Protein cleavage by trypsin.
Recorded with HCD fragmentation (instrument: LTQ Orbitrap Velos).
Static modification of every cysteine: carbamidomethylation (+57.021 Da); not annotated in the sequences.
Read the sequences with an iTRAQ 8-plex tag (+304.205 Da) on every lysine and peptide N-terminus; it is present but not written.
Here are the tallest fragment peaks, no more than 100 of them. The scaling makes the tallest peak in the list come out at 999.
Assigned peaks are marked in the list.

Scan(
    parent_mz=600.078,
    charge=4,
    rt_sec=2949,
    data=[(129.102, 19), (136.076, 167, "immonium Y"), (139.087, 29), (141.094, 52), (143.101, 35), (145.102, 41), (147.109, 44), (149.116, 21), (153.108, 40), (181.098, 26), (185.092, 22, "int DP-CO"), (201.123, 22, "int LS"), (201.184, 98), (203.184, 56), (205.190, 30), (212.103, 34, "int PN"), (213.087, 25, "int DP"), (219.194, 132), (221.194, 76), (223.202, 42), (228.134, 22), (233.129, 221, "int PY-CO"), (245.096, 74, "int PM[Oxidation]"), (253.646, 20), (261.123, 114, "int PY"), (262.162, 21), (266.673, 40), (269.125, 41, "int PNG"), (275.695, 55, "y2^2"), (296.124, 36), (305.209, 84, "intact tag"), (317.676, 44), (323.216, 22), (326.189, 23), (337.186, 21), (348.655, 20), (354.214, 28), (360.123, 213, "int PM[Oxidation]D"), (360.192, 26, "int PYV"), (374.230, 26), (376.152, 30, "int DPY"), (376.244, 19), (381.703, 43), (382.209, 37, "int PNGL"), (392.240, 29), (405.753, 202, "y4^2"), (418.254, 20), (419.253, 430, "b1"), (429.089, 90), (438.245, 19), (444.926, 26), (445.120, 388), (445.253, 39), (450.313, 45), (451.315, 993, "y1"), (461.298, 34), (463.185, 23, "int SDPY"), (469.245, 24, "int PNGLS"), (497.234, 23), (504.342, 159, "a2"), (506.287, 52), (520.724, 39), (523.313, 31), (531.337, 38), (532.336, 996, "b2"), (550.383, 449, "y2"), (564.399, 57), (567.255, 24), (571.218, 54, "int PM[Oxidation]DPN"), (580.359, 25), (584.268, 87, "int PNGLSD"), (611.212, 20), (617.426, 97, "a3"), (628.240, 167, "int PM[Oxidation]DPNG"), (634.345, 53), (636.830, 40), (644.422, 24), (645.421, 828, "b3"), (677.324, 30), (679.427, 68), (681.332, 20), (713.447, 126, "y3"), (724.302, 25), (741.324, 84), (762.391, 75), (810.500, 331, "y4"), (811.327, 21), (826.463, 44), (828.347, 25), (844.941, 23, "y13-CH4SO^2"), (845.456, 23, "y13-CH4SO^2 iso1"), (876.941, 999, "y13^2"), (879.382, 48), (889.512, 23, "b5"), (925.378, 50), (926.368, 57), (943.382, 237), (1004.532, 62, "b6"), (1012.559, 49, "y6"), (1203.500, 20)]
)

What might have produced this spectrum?
NLIPM[Oxidation]DPNGLSDPYVK
Probability: 99%